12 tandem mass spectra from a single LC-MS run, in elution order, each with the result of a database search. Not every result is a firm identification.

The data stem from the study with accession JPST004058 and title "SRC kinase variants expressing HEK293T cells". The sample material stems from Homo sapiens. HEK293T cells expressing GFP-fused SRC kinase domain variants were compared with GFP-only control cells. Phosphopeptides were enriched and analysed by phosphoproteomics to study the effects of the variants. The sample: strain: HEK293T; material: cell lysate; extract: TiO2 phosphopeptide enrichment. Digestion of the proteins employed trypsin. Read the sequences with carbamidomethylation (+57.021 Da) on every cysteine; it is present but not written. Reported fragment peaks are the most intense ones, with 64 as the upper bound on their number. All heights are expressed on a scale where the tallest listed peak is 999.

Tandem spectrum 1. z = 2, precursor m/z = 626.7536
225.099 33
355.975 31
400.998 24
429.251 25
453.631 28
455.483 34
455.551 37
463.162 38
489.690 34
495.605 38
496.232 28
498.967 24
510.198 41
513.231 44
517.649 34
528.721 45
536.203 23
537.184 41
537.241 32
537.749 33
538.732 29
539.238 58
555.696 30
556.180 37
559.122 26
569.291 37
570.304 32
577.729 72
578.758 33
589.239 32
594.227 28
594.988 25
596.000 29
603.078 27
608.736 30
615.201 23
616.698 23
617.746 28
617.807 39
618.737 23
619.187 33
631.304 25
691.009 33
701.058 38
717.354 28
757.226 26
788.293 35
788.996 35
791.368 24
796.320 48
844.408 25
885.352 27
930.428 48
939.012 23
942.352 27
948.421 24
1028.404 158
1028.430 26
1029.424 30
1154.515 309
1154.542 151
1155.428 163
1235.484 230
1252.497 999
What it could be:
- SHSGS[Phospho]SSPSPSR: very low
- SHS[Phospho]GSSSPSPSR: very low
- SHSGSSSPS[Phospho]PSR: very low
- SHSGSSS[Phospho]PSPSR: very low
The site of the modification is ambiguous.
From protein: Serine/arginine repetitive matrix protein 2 (SRRM2, Q9UQ35)
Organism: Homo sapiens
Measured neutral mass: 1251.493 Da
Ion assignments (best match):
225.099 33 b2
355.975 31 unknown
400.998 24 unknown
429.251 25 unknown
453.631 28 unknown
455.483 34 unknown
455.551 37 unknown
463.162 38 unknown
489.690 34 unknown
495.605 38 unknown
496.232 28 unknown
498.967 24 unknown
510.198 41 unknown
513.231 44 unknown
517.649 34 unknown
528.721 45 unknown
536.203 23 unknown
537.184 41 unknown
537.241 32 unknown
537.749 33 unknown
538.732 29 unknown
539.238 58 unknown
555.696 30 unknown
556.180 37 unknown
559.122 26 unknown
569.291 37 unknown
570.304 32 unknown
577.729 72 unknown
578.758 33 unknown
589.239 32 unknown
594.227 28 unknown
594.988 25 unknown
596.000 29 unknown
603.078 27 unknown
608.736 30 unknown
615.201 23 unknown
616.698 23 unknown
617.746 28 precursor-H2O 2+
617.807 39 unknown
618.737 23 unknown
619.187 33 unknown
631.304 25 unknown
691.009 33 unknown
701.058 38 unknown
717.354 28 y7
757.226 26 unknown
788.293 35 unknown
788.996 35 unknown
791.368 24 unknown
796.320 48 b9-H3PO4
844.408 25 unknown
885.352 27 unknown
930.428 48 y10-H3PO4
939.012 23 unknown
942.352 27 unknown
948.421 24 unknown
1028.404 158 y10
1028.430 26 unknown
1029.424 30 unknown
1154.515 309 unknown
1154.542 151 unknown
1155.428 163 unknown
1235.484 230 unknown
1252.497 999 precursor

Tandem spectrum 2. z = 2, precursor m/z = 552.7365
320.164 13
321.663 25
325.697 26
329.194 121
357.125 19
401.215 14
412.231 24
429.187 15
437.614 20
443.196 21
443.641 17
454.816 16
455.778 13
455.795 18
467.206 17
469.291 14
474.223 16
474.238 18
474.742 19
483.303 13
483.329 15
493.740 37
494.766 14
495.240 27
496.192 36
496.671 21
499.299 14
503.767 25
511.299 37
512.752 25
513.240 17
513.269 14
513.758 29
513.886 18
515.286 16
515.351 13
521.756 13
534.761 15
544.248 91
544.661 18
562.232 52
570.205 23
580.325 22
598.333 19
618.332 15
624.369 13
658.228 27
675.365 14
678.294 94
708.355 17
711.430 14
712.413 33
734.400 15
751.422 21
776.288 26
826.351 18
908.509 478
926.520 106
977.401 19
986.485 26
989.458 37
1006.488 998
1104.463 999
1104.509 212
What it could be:
- S[Phospho]RVSVS[Phospho]PGR: medium
- SRVS[Phospho]VS[Phospho]PGR: very low
The site of the modification is ambiguous.
From protein: Serine/arginine repetitive matrix protein 1 (SRRM1, Q8IYB3)
Organism: Homo sapiens
Measured neutral mass: 1103.458 Da
Ion assignments (best match):
320.164 13 unknown
321.663 25 unknown
325.697 26 unknown
329.194 121 y3
357.125 19 unknown
401.215 14 unknown
412.231 24 b4-H3PO4
429.187 15 unknown
437.614 20 unknown
443.196 21 unknown
443.641 17 unknown
454.816 16 unknown
455.778 13 unknown
455.795 18 unknown
467.206 17 unknown
469.291 14 unknown
474.223 16 unknown
474.238 18 unknown
474.742 19 unknown
483.303 13 unknown
483.329 15 unknown
493.740 37 unknown
494.766 14 unknown
495.240 27 unknown
496.192 36 y4
496.671 21 unknown
499.299 14 unknown
503.767 25 unknown
511.299 37 b5-H3PO4
512.752 25 unknown
513.240 17 unknown
513.269 14 unknown
513.758 29 unknown
513.886 18 unknown
515.286 16 unknown
515.351 13 unknown
521.756 13 unknown
534.761 15 unknown
544.248 91 unknown
544.661 18 unknown
562.232 52 unknown
570.205 23 unknown
580.325 22 unknown
598.333 19 unknown
618.332 15 unknown
624.369 13 unknown
658.228 27 unknown
675.365 14 unknown
678.294 94 b6-H3PO4
708.355 17 unknown
711.430 14 unknown
712.413 33 unknown
734.400 15 unknown
751.422 21 unknown
776.288 26 b6
826.351 18 unknown
908.509 478 unknown
926.520 106 unknown
977.401 19 unknown
986.485 26 unknown
989.458 37 unknown
1006.488 998 unknown
1104.463 999 precursor
1104.509 212 unknown

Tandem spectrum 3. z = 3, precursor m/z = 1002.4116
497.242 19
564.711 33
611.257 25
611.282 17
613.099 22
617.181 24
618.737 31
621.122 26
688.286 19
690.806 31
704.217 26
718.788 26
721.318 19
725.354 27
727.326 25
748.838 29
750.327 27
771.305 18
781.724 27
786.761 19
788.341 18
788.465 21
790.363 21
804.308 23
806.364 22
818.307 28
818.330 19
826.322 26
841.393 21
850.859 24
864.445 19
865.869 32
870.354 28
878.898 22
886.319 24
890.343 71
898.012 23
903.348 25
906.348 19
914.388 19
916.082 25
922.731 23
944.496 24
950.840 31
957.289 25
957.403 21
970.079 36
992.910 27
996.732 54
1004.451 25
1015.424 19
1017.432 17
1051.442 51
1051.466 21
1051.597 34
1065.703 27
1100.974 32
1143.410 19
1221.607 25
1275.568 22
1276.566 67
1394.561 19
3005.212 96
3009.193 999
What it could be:
- SSS[Phospho]TSSSTVTSSAGSEQQNQSSSGSESTDK: very low
- SS[Phospho]STSSSTVTSSAGSEQQNQSSSGSESTDK: very low
- SSSTS[Phospho]SSTVTSSAGSEQQNQSSSGSESTDK: very low
- SSST[Phospho]SSSTVTSSAGSEQQNQSSSGSESTDK: very low
The site of the modification is ambiguous.
Measured neutral mass: 3004.213 Da
Ion assignments (best match):
497.242 19 unknown
564.711 33 unknown
611.257 25 unknown
611.282 17 unknown
613.099 22 unknown
617.181 24 b6
618.737 31 unknown
621.122 26 unknown
688.286 19 unknown
690.806 31 unknown
704.217 26 b7
718.788 26 unknown
721.318 19 unknown
725.354 27 unknown
727.326 25 unknown
748.838 29 unknown
750.327 27 unknown
771.305 18 unknown
781.724 27 unknown
786.761 19 unknown
788.341 18 unknown
788.465 21 unknown
790.363 21 unknown
804.308 23 unknown
806.364 22 unknown
818.307 28 unknown
818.330 19 unknown
826.322 26 unknown
841.393 21 unknown
850.859 24 unknown
864.445 19 unknown
865.869 32 unknown
870.354 28 unknown
878.898 22 unknown
886.319 24 b9-H2O
890.343 71 unknown
898.012 23 unknown
903.348 25 unknown
906.348 19 unknown
914.388 19 unknown
916.082 25 unknown
922.731 23 unknown
944.496 24 unknown
950.840 31 unknown
957.289 25 unknown
957.403 21 y19 2+
970.079 36 unknown
992.910 27 unknown
996.732 54 precursor-NH3 3+
1004.451 25 unknown
1015.424 19 unknown
1017.432 17 unknown
1051.442 51 y21 2+
1051.466 21 unknown
1051.597 34 unknown
1065.703 27 unknown
1100.974 32 y22 2+
1143.410 19 unknown
1221.607 25 unknown
1275.568 22 unknown
1276.566 67 unknown
1394.561 19 unknown
3005.212 96 precursor
3009.193 999 unknown

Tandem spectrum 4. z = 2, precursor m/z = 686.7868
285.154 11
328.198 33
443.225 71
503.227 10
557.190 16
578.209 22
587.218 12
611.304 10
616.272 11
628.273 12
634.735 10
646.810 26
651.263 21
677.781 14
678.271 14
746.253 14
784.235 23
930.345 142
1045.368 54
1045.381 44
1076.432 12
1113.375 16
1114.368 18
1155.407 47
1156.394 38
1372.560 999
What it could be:
- AKQDPSY[Phospho]Y[Phospho]LK: high
PTMs: phosphorylation on Y7 and phosphorylation on Y8
Formula: C56H87N13O23P2
Calculated mass: 1371.5513 Da
From protein: RING-type E3 ubiquitin-protein ligase PPIL2 (PPIL2, Q13356)
Organism: Homo sapiens
Measured neutral mass: 1371.559 Da
Ion assignments:
285.154 11 unknown
328.198 33 b3
443.225 71 b4
503.227 10 y3
557.190 16 b8 2+
578.209 22 y8-H2O 2+
587.218 12 y8 2+
611.304 10 unknown
616.272 11 unknown
628.273 12 unknown
634.735 10 unknown
646.810 26 unknown
651.263 21 y9 2+
677.781 14 precursor-H2O 2+
678.271 14 precursor-NH3 2+
746.253 14 y4
784.235 23 internal PSY[Phospho]Y[Phospho]L
930.345 142 y6
1045.368 54 y7
1045.381 44 unknown
1076.432 12 unknown
1113.375 16 b8
1114.368 18 unknown
1155.407 47 y8-H2O
1156.394 38 y8-NH3
1372.560 999 precursor

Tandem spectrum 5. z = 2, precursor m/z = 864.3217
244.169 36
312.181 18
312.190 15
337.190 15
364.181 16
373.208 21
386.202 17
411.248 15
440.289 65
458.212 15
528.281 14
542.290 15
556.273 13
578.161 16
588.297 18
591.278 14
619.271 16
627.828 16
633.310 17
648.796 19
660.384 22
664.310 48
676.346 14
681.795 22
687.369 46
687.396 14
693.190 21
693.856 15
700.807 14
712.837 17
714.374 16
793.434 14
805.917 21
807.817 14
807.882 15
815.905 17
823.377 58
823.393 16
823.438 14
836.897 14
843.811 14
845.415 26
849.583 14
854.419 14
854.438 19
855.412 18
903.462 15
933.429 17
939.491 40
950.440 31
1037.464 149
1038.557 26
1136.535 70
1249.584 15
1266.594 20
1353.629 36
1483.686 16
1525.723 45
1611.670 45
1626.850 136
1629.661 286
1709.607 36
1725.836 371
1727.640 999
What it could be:
- HGS[Phospho]SEDY[Phospho]LHMVHR: low
- HGSS[Phospho]EDY[Phospho]LHMVHR: low
The site of the modification is ambiguous.
From protein: Nipped-B-like protein (NIPBL, Q6KC79)
Organism: Homo sapiens
Measured neutral mass: 1726.629 Da
Ion assignments (best match):
244.169 36 unknown
312.181 18 y2
312.190 15 unknown
337.190 15 unknown
364.181 16 unknown
373.208 21 unknown
386.202 17 unknown
411.248 15 y3
440.289 65 unknown
458.212 15 unknown
528.281 14 unknown
542.290 15 y4
556.273 13 unknown
578.161 16 b5
588.297 18 unknown
591.278 14 unknown
619.271 16 unknown
627.828 16 unknown
633.310 17 unknown
648.796 19 unknown
660.384 22 unknown
664.310 48 unknown
676.346 14 unknown
681.795 22 unknown
687.369 46 unknown
687.396 14 unknown
693.190 21 b6
693.856 15 unknown
700.807 14 unknown
712.837 17 unknown
714.374 16 unknown
793.434 14 unknown
805.917 21 unknown
807.817 14 unknown
807.882 15 unknown
815.905 17 unknown
823.377 58 unknown
823.393 16 unknown
823.438 14 unknown
836.897 14 unknown
843.811 14 unknown
845.415 26 unknown
849.583 14 unknown
854.419 14 unknown
854.438 19 unknown
855.412 18 unknown
903.462 15 unknown
933.429 17 unknown
939.491 40 unknown
950.440 31 unknown
1037.464 149 unknown
1038.557 26 unknown
1136.535 70 unknown
1249.584 15 unknown
1266.594 20 unknown
1353.629 36 unknown
1483.686 16 unknown
1525.723 45 unknown
1611.670 45 unknown
1626.850 136 unknown
1629.661 286 unknown
1709.607 36 unknown
1725.836 371 unknown
1727.640 999 precursor

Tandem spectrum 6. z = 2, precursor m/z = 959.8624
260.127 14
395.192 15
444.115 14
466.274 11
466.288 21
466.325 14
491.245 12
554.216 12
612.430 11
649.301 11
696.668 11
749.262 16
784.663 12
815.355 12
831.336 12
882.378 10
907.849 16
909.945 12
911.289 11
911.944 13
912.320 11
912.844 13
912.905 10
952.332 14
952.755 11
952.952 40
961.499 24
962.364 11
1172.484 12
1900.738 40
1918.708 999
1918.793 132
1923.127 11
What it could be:
- STAY[Phospho]EDYYY[Phospho]HPPPR: very low
- STAY[Phospho]EDY[Phospho]YYHPPPR: very low
- STAY[Phospho]EDYY[Phospho]YHPPPR: very low
The site of the modification is ambiguous.
Measured neutral mass: 1917.710 Da
Ion assignments (best match):
260.127 14 b3
395.192 15 unknown
444.115 14 unknown
466.274 11 y4
466.288 21 unknown
466.325 14 unknown
491.245 12 unknown
554.216 12 unknown
612.430 11 unknown
649.301 11 unknown
696.668 11 unknown
749.262 16 unknown
784.663 12 unknown
815.355 12 unknown
831.336 12 unknown
882.378 10 unknown
907.849 16 unknown
909.945 12 unknown
911.289 11 unknown
911.944 13 unknown
912.320 11 unknown
912.844 13 unknown
912.905 10 unknown
952.332 14 unknown
952.755 11 unknown
952.952 40 unknown
961.499 24 unknown
962.364 11 unknown
1172.484 12 y8
1900.738 40 unknown
1918.708 999 precursor
1918.793 132 unknown
1923.127 11 unknown

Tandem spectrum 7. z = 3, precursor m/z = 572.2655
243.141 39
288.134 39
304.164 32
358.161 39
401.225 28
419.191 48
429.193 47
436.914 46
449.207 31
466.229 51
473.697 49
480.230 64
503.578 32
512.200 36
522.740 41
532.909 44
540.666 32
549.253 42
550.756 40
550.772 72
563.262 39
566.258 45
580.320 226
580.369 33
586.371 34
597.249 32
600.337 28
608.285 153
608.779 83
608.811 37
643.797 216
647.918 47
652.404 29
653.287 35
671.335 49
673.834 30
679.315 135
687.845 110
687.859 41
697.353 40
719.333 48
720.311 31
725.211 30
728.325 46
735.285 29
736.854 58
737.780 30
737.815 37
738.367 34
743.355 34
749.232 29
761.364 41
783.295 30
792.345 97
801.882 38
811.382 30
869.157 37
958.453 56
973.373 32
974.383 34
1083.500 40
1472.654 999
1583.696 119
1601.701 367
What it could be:
- LEDAADVY[Phospho]RGLQER: high
PTMs: phosphorylation on Y8
Formula: C69H112N21O28P
Calculated mass: 1713.7723 Da
From protein: N-alpha-acetyltransferase 15, NatA auxiliary subunit (NAA15, Q9BXJ9)
Organism: Homo sapiens
Measured neutral mass: 1713.775 Da
Ion assignments:
243.141 39 unknown
288.134 39 unknown
304.164 32 y2
358.161 39 b3
401.225 28 unknown
419.191 48 unknown
429.193 47 b4
436.914 46 unknown
449.207 31 unknown
466.229 51 unknown
473.697 49 unknown
480.230 64 unknown
503.578 32 unknown
512.200 36 unknown
522.740 41 unknown
532.909 44 unknown
540.666 32 unknown
549.253 42 unknown
550.756 40 unknown
550.772 72 y8 2+
563.262 39 unknown
566.258 45 precursor-H2O 3+
580.320 226 unknown
580.369 33 unknown
586.371 34 unknown
597.249 32 b6-H2O
600.337 28 unknown
608.285 153 y9 2+
608.779 83 unknown
608.811 37 unknown
643.797 216 y10 2+
647.918 47 unknown
652.404 29 unknown
653.287 35 unknown
671.335 49 unknown
673.834 30 unknown
679.315 135 y11 2+
687.845 110 unknown
687.859 41 unknown
697.353 40 unknown
719.333 48 unknown
720.311 31 unknown
725.211 30 unknown
728.325 46 y12-NH3 2+
735.285 29 unknown
736.854 58 unknown
737.780 30 unknown
737.815 37 unknown
738.367 34 unknown
743.355 34 unknown
749.232 29 unknown
761.364 41 unknown
783.295 30 unknown
792.345 97 y13-H2O 2+
801.882 38 unknown
811.382 30 unknown
869.157 37 unknown
958.453 56 unknown
973.373 32 unknown
974.383 34 unknown
1083.500 40 y8-NH3
1472.654 999 y12
1583.696 119 y13-H2O
1601.701 367 y13

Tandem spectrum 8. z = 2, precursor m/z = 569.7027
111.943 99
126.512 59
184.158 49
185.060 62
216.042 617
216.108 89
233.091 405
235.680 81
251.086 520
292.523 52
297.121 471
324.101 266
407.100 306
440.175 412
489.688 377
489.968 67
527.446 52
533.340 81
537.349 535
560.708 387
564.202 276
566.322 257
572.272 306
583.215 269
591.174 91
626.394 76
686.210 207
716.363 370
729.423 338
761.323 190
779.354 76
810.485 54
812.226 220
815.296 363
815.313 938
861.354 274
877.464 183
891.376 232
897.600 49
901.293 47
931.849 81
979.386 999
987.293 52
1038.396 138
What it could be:
- CYY[Phospho]FDYK: fairly high
PTMs: phosphorylation on Y3
Formula: C51H64N9O17PS
Calculated mass: 1137.3879 Da
From protein: 26S proteasome non-ATPase regulatory subunit 8 (PSMD8, P48556)
Organism: Homo sapiens
Measured neutral mass: 1137.391 Da
Ion assignments:
111.943 99 unknown
126.512 59 unknown
184.158 49 unknown
185.060 62 unknown
216.042 617 immonium Y(ph)
216.108 89 unknown
233.091 405 unknown
235.680 81 unknown
251.086 520 unknown
292.523 52 unknown
297.121 471 unknown
324.101 266 b2
407.100 306 unknown
440.175 412 unknown
489.688 377 y6 2+
489.968 67 unknown
527.446 52 unknown
533.340 81 unknown
537.349 535 unknown
560.708 387 unknown
564.202 276 unknown
566.322 257 unknown
572.272 306 y4
583.215 269 unknown
591.174 91 unknown
626.394 76 unknown
686.210 207 unknown
716.363 370 unknown
729.423 338 unknown
761.323 190 unknown
779.354 76 unknown
810.485 54 unknown
812.226 220 unknown
815.296 363 y5
815.313 938 unknown
861.354 274 unknown
877.464 183 unknown
891.376 232 unknown
897.600 49 unknown
901.293 47 unknown
931.849 81 unknown
979.386 999 unknown
987.293 52 unknown
1038.396 138 unknown

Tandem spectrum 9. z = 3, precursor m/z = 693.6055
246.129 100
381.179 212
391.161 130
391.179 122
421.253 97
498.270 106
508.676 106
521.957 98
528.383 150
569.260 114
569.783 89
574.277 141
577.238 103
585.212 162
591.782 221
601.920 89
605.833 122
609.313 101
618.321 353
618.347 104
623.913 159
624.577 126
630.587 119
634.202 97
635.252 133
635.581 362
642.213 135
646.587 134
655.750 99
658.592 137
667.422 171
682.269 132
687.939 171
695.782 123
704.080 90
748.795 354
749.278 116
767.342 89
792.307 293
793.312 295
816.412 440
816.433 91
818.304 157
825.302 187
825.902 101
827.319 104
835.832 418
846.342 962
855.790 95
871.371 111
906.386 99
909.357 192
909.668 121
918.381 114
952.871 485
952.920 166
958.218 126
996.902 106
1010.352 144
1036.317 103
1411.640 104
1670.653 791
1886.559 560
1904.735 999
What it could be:
- SSSFSSWDDSSDSY[Phospho]WKK: fairly high
PTMs: phosphorylation on Y14
Formula: C88H120N21O36P
Calculated mass: 2077.7942 Da
From protein: ADP-ribosylation factor GTPase-activating protein 3 (ARFGAP3, Q9NP61)
Organism: Homo sapiens
Measured neutral mass: 2077.795 Da
Ion assignments:
246.129 100 unknown
381.179 212 unknown
391.161 130 b4-H2O
391.179 122 unknown
421.253 97 unknown
498.270 106 unknown
508.676 106 unknown
521.957 98 unknown
528.383 150 unknown
569.260 114 unknown
569.783 89 unknown
574.277 141 unknown
577.238 103 unknown
585.212 162 unknown
591.782 221 unknown
601.920 89 unknown
605.833 122 unknown
609.313 101 unknown
618.321 353 unknown
618.347 104 unknown
623.913 159 unknown
624.577 126 unknown
630.587 119 unknown
634.202 97 unknown
635.252 133 unknown
635.581 362 y15 3+
642.213 135 unknown
646.587 134 unknown
655.750 99 y10 2+
658.592 137 unknown
667.422 171 unknown
682.269 132 unknown
687.939 171 precursor-NH3 3+
695.782 123 unknown
704.080 90 unknown
748.795 354 y11 2+
749.278 116 unknown
767.342 89 unknown
792.307 293 y12 2+
793.312 295 unknown
816.412 440 unknown
816.433 91 unknown
818.304 157 unknown
825.302 187 unknown
825.902 101 unknown
827.319 104 y13-NH3 2+
835.832 418 y13 2+
846.342 962 unknown
855.790 95 unknown
871.371 111 unknown
906.386 99 y6
909.357 192 y14 2+
909.668 121 unknown
918.381 114 unknown
952.871 485 y15 2+
952.920 166 unknown
958.218 126 unknown
996.902 106 unknown
1010.352 144 unknown
1036.317 103 unknown
1411.640 104 unknown
1670.653 791 y13
1886.559 560 unknown
1904.735 999 y15

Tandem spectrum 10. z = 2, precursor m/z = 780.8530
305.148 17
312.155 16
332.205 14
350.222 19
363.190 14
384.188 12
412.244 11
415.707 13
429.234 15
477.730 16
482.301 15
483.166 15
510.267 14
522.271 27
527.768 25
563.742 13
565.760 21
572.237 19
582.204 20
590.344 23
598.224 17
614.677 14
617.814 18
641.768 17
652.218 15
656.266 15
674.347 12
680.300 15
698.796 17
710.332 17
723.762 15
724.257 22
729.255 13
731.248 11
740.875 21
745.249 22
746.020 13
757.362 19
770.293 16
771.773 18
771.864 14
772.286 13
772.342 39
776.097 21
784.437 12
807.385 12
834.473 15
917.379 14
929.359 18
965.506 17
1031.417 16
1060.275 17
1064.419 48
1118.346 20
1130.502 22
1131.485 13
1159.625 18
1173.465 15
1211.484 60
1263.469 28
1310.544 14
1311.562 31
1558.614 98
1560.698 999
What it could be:
- HIVFLEY[Phospho]ESSEK: fairly high
PTMs: phosphorylation on Y7
Formula: C68H102N15O25P
Calculated mass: 1559.6909 Da
From protein: Phosphatidylinositol-3,5-bisphosphate 3-phosphatase MTMR14 (MTMR14, Q8NCE2)
Organism: Homo sapiens
Measured neutral mass: 1559.691 Da
Ion assignments:
305.148 17 unknown
312.155 16 unknown
332.205 14 b3-H2O
350.222 19 b3
363.190 14 y3
384.188 12 unknown
412.244 11 unknown
415.707 13 unknown
429.234 15 unknown
477.730 16 unknown
482.301 15 unknown
483.166 15 unknown
510.267 14 unknown
522.271 27 unknown
527.768 25 unknown
563.742 13 unknown
565.760 21 unknown
572.237 19 unknown
582.204 20 unknown
590.344 23 unknown
598.224 17 unknown
614.677 14 unknown
617.814 18 unknown
641.768 17 unknown
652.218 15 unknown
656.266 15 unknown
674.347 12 unknown
680.300 15 unknown
698.796 17 b11-H2O 2+
710.332 17 unknown
723.762 15 unknown
724.257 22 unknown
729.255 13 unknown
731.248 11 unknown
740.875 21 unknown
745.249 22 unknown
746.020 13 unknown
757.362 19 unknown
770.293 16 unknown
771.773 18 unknown
771.864 14 unknown
772.286 13 unknown
772.342 39 precursor-NH3 2+
776.097 21 unknown
784.437 12 unknown
807.385 12 unknown
834.473 15 unknown
917.379 14 unknown
929.359 18 unknown
965.506 17 unknown
1031.417 16 unknown
1060.275 17 unknown
1064.419 48 y8
1118.346 20 unknown
1130.502 22 unknown
1131.485 13 unknown
1159.625 18 unknown
1173.465 15 unknown
1211.484 60 y9
1263.469 28 unknown
1310.544 14 y10
1311.562 31 unknown
1558.614 98 unknown
1560.698 999 precursor

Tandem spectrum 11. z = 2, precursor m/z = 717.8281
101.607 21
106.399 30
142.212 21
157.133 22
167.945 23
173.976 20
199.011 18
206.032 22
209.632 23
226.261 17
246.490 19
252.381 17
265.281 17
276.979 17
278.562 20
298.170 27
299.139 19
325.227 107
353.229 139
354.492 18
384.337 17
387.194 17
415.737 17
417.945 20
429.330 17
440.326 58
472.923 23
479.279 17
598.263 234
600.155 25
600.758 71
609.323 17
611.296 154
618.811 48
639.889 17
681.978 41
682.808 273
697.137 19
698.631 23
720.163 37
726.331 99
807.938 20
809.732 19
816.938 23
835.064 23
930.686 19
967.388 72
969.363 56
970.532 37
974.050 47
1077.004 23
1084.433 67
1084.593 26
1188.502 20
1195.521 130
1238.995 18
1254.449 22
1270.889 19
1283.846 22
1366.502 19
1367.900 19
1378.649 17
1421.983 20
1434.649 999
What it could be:
- APAIIY[Phospho]DCYLR: fairly high
PTMs: phosphorylation on Y6
Formula: C62H96N15O20PS
Calculated mass: 1433.6414 Da
From protein: Fatty acyl-CoA reductase 2 (FAR2, Q96K12)
Organism: Homo sapiens
Measured neutral mass: 1433.642 Da
Ion assignments:
101.607 21 unknown
106.399 30 unknown
142.212 21 unknown
157.133 22 unknown
167.945 23 unknown
173.976 20 unknown
199.011 18 unknown
206.032 22 unknown
209.632 23 unknown
226.261 17 unknown
246.490 19 unknown
252.381 17 unknown
265.281 17 unknown
276.979 17 unknown
278.562 20 unknown
298.170 27 unknown
299.139 19 unknown
325.227 107 unknown
353.229 139 unknown
354.492 18 unknown
384.337 17 unknown
387.194 17 unknown
415.737 17 unknown
417.945 20 unknown
429.330 17 unknown
440.326 58 unknown
472.923 23 unknown
479.279 17 unknown
598.263 234 y8 2+
600.155 25 unknown
600.758 71 unknown
609.323 17 unknown
611.296 154 y4
618.811 48 unknown
639.889 17 unknown
681.978 41 unknown
682.808 273 unknown
697.137 19 unknown
698.631 23 unknown
720.163 37 unknown
726.331 99 y5
807.938 20 unknown
809.732 19 unknown
816.938 23 unknown
835.064 23 unknown
930.686 19 unknown
967.388 72 unknown
969.363 56 y6
970.532 37 unknown
974.050 47 unknown
1077.004 23 unknown
1084.433 67 unknown
1084.593 26 unknown
1188.502 20 unknown
1195.521 130 y8
1238.995 18 unknown
1254.449 22 unknown
1270.889 19 unknown
1283.846 22 unknown
1366.502 19 unknown
1367.900 19 unknown
1378.649 17 unknown
1421.983 20 unknown
1434.649 999 precursor

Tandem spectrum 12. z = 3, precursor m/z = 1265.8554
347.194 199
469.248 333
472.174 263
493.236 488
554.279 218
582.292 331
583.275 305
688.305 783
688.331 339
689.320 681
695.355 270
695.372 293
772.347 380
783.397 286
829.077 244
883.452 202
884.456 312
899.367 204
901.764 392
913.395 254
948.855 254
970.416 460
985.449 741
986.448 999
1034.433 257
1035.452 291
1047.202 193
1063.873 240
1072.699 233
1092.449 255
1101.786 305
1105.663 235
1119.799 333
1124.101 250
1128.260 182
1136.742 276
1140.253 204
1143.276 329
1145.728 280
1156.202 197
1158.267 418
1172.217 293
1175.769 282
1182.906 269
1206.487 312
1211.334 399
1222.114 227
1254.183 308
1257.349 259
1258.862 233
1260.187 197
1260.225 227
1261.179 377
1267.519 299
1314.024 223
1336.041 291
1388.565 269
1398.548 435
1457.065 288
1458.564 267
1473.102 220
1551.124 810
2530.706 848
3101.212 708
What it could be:
- [Gln->pyro-Glu]-QLEDILSTY[Phospho]CVDNNQGGPGEDGAQGEPAEPEDAEK: low
Measured neutral mass: 3794.544 Da
Ion assignments:
347.194 199 y3
469.248 333 unknown
472.174 263 unknown
493.236 488 y9 2+
554.279 218 unknown
582.292 331 b5
583.275 305 unknown
688.305 783 y6
688.331 339 unknown
689.320 681 unknown
695.355 270 b6
695.372 293 unknown
772.347 380 unknown
783.397 286 unknown
829.077 244 unknown
883.452 202 b8
884.456 312 unknown
899.367 204 unknown
901.764 392 unknown
913.395 254 y18 2+
948.855 254 unknown
970.416 460 y20 2+
985.449 741 y9
986.448 999 unknown
1034.433 257 y21 2+
1035.452 291 unknown
1047.202 193 unknown
1063.873 240 unknown
1072.699 233 unknown
1092.449 255 unknown
1101.786 305 unknown
1105.663 235 unknown
1119.799 333 unknown
1124.101 250 unknown
1128.260 182 unknown
1136.742 276 unknown
1140.253 204 unknown
1143.276 329 unknown
1145.728 280 unknown
1156.202 197 unknown
1158.267 418 unknown
1172.217 293 unknown
1175.769 282 unknown
1182.906 269 unknown
1206.487 312 unknown
1211.334 399 unknown
1222.114 227 unknown
1254.183 308 unknown
1257.349 259 unknown
1258.862 233 unknown
1260.187 197 precursor-NH3 3+
1260.225 227 unknown
1261.179 377 unknown
1267.519 299 unknown
1314.024 223 unknown
1336.041 291 unknown
1388.565 269 unknown
1398.548 435 unknown
1457.065 288 y27 2+
1458.564 267 unknown
1473.102 220 unknown
1551.124 810 y29 2+
2530.706 848 unknown
3101.212 708 y29